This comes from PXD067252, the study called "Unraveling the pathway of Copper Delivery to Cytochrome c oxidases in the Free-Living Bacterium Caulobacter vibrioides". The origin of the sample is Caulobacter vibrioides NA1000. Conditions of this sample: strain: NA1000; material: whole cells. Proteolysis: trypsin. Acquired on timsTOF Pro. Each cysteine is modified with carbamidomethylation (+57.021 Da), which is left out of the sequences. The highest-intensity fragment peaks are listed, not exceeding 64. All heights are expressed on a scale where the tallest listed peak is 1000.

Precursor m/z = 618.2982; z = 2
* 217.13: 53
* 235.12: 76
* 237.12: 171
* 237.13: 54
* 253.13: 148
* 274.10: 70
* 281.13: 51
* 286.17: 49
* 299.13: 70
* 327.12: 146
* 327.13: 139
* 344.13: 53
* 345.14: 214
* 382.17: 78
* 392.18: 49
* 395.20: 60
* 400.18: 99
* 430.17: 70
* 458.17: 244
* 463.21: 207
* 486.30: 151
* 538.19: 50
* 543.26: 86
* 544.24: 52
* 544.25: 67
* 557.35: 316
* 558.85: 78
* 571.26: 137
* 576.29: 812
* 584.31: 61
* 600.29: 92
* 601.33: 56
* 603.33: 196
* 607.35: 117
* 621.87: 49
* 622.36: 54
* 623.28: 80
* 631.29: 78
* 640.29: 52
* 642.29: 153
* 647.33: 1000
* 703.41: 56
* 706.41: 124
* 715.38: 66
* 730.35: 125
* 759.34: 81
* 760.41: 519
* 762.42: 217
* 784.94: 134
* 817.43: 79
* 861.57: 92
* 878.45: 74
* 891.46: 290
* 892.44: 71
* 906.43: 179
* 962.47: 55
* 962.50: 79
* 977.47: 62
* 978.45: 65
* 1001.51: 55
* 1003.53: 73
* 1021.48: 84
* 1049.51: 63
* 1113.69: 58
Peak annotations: b3 (274.10), b4-H2O (327.13), b4 (345.14), y3 (392.18), b5-H2O (458.17), y4 (463.21), b6-H2O (571.26), y5 (576.29), b7-H2O (642.29), y6 (647.33), y7 (760.41), y8 (891.46), y9 (962.50), y10 (1049.51)
Proposed peptide: EGSAMLALACGR (0.99)
Mods: only the fixed ones | Theoretical neutral mass: 1234.5798 Da | Error: +1.6 ppm | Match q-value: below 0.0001 | Protein match: Protein FlbE (flbE, Q04953) | Location: 87-98 | Protein's organism: Caulobacter vibrioides | Observed mass: 1234.582 Da